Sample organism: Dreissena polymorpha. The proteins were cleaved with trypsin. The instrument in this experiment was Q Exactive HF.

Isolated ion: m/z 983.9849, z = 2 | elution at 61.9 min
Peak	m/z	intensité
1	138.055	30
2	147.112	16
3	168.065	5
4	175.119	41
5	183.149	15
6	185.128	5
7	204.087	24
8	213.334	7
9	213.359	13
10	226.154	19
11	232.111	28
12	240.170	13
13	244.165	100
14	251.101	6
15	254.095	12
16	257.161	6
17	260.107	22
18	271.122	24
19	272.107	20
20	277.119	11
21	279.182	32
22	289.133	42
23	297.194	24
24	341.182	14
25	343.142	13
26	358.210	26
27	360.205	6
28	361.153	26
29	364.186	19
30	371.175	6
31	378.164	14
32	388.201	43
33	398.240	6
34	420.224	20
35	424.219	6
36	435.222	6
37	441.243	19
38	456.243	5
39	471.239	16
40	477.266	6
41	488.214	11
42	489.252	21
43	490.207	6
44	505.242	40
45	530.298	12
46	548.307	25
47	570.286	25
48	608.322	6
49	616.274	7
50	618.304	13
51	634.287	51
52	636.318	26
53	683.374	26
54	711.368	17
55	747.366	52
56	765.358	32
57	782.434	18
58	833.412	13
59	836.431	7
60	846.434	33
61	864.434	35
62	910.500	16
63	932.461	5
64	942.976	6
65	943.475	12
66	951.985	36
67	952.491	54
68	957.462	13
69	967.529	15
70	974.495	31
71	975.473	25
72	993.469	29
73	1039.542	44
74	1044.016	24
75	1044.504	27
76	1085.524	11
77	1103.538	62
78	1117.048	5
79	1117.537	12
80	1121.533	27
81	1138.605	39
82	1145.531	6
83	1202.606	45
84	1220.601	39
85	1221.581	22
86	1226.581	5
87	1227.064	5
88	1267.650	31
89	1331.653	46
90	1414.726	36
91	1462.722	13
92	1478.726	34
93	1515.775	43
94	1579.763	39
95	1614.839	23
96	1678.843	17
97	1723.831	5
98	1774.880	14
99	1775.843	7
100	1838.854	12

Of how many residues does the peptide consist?
Its length is 16 residues.

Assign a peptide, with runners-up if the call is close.
1. KC(cam)VTFEVEQVIEM(ox)NPK: 99%

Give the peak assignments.
y1 (147.112) | y2-H2O (226.154) | internal C(cam)V-CO (232.111) | y2 (244.165) | internal C(cam)V (260.107) | b2-H2O (271.122) | b2-NH3 (272.107) | internal FE (277.119) | b2 (289.133) | y3-NH3 (341.182) | internal C(cam)VT-H2O (343.142) | y3 (358.210) | a3 (360.205) | internal C(cam)VT (361.153) | b3-NH3 (371.175) | internal TFE (378.164) | b3 (388.201) | y4-CH4SO (441.243) | internal VEQV (456.243) | b4-H2O (471.239) | y4-NH3 (488.214) | b4 (489.252) | y4 (505.242) | y5-CH4SO (570.286) | a5 (608.322) | y5-H2O (616.274) | b5-H2O (618.304) | y5 (634.287) | b5 (636.318) | y6-CH4SO (683.374) | y6 (747.366) | b6 (765.358) | a7 (836.431) | y7 (846.434) | b7 (864.434) | y8-CH4SO (910.500) | precursor-CH4SO^2+ (951.985) | precursor-CH4SO^2+ isotope (952.491) | y8-NH3 (957.462) | y8 (974.495) | precursor-NH3^2+ (975.473) | b8 (993.469) | y9-CH4SO (1039.542) | y9-H2O (1085.524) | y9 (1103.538) | b9 (1121.533) | y10-CH4SO (1138.605) | y10 (1202.606) | b10 (1220.601) | y11-CH4SO (1267.650) | y11 (1331.653) | y12-CH4SO (1414.726) | b12 (1462.722) | y12 (1478.726) | y13-CH4SO (1515.775) | y13 (1579.763) | y14-CH4SO (1614.839) | y14 (1678.843) | y15 (1838.854)

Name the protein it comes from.
Alpha-2-macroglobulin (DPMN_107739, A0A9D4K7I7), residues 1563 to 1578; number of other genes with the same peptide: 1.

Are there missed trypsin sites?
1, after K1.

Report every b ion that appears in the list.
b2, b3, b4, b5, b6, b7, b8, b9, b10 and b12.